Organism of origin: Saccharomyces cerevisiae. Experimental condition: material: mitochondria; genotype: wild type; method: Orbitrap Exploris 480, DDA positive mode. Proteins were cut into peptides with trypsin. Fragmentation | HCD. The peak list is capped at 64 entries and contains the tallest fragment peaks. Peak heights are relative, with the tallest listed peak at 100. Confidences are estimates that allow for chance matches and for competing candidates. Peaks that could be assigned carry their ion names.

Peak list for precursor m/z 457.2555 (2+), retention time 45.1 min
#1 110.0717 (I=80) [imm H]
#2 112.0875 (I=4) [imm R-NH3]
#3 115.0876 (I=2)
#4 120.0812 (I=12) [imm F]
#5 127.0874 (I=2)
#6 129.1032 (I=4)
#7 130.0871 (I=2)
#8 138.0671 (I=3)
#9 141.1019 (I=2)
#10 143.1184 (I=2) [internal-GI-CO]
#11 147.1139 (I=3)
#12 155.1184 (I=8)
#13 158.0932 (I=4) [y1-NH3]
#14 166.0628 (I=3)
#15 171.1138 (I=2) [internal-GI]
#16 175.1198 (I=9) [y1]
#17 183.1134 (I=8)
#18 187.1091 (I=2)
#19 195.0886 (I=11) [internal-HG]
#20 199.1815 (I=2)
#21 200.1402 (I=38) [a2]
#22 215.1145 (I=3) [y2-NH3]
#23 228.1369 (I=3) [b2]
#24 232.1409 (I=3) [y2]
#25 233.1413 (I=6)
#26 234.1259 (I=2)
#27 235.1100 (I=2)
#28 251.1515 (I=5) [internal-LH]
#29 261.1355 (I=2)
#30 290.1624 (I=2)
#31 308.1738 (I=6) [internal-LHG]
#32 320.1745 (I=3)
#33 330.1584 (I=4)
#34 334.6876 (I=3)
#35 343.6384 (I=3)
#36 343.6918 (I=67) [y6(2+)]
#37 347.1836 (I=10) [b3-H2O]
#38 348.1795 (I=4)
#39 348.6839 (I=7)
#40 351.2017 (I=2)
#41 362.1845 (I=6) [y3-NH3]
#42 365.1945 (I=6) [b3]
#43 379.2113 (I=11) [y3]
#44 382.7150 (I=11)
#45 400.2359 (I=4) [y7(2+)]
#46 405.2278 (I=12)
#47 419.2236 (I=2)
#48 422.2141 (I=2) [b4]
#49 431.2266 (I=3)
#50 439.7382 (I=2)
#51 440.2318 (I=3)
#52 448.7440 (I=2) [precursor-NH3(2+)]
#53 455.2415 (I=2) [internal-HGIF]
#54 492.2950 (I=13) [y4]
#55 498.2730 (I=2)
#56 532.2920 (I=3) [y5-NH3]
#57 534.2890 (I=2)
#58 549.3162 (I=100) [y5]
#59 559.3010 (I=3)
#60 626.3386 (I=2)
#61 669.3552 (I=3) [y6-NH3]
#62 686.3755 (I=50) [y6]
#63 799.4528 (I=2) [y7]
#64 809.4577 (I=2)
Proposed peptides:
1. NLHGIFGR, fair
2. NLHGLFGR, speculative